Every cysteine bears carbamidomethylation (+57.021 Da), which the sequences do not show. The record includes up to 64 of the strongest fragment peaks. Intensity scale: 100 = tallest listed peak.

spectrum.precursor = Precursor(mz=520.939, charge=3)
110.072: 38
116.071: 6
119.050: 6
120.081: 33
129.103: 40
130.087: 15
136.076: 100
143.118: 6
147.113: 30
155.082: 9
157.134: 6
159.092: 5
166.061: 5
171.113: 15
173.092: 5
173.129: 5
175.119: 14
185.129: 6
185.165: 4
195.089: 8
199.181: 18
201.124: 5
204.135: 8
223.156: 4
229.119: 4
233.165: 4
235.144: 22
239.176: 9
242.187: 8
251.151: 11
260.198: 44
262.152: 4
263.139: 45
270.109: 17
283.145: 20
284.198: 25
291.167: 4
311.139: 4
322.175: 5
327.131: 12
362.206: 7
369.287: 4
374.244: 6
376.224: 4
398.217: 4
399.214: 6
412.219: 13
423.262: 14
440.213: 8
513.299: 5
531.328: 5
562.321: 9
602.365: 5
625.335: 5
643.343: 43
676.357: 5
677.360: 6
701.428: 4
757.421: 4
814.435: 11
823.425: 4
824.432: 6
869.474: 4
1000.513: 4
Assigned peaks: {"immonium H": 110.072, "immonium F": 120.081, "y1-H2O+": 129.103, "y1-NH3+": 130.087, "immonium Y": 136.076, "y1+": 147.113, "y4-NH3++": 173.092, "a2+": 283.145, "y3+": 291.167, "b2+": 311.139, "y4+": 362.206, "int. FLH": 398.217, "y6+": 562.321}
Best match: YFLHMGHLSIAGSK 99%
Calculated monoisotopic mass: 1559.7919 Da
Explained intensity: 38%
Cleavages seen: 5 of 13
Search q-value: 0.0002
Protein match: cysteine--tRNA ligase (NCU05642, Q7S618)
Protein positions: 438-451
Measured neutral mass: 1559.795 Da
Residues whose order the peaks leave open: Y1-F2, L3-L8, S9-I10, G12-S13

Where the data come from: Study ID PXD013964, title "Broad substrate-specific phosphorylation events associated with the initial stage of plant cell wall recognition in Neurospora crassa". Sample origin: Neurospora crassa. Experimental condition: strain: FGSC 2489; genotype: wild type; medium: Vogel's salts, pre-grown on 2% sucrose; treatment: D-xylose; dose: 2 mM; time: 2 minute. Enzymatic digestion was performed using trypsin. For these measurements the instrument was Q Exactive.